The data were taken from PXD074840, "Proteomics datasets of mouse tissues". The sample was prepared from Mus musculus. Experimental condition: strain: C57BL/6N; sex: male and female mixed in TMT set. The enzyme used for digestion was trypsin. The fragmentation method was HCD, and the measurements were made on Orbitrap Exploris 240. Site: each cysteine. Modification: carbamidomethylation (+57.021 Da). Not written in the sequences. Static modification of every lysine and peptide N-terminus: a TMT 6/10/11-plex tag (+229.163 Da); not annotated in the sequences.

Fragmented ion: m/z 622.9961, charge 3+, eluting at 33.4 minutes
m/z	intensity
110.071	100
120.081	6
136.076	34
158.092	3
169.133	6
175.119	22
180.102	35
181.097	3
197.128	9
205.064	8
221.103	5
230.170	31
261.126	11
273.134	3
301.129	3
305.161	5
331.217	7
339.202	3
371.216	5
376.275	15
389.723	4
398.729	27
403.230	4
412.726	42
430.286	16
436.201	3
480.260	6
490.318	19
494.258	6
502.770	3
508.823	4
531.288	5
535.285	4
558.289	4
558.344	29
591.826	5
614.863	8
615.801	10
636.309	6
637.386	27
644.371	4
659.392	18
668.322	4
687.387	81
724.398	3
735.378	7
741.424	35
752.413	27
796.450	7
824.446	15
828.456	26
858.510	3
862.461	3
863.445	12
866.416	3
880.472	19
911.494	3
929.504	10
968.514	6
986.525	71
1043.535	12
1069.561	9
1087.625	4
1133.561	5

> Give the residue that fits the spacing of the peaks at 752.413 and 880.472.
gap=128.059; residue=glutamine (Q); residue mass=128.059

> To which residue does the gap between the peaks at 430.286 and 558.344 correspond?
For a gap of 128.058, the match is glutamine (Q), with residue mass 128.059.

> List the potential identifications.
{"TVQEHYQDFNK": "99%"}

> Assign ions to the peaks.
376.275 y1, 490.318 y2, 637.386 y3, 752.413 y4, 880.472 y5, 1043.535 y6, 331.217 b1, 430.286 b2, 558.344 b3, 687.387 b4, 824.446 b5, 412.726 b5++, 494.258 b6++, 558.289 b7++, 615.801 b8++, 862.461 y5-H2O, 863.445 y5-NH3, 659.392 a4, 796.450 a5, 273.134 int HY-CO, 301.129 int HY, 110.071 imm H, 120.081 imm F, 136.076 imm Y, 230.170 cleaved tag

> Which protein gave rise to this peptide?
Cytochrome P450 1A2 (Cyp1a2, P00186), residues 266 to 276.

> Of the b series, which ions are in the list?
b1, b2, b3, b4, b5, b6, b7 and b8.

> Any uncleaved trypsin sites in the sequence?
The peptide contains none.

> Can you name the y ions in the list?
y1, y2, y3, y4, y5 and y6.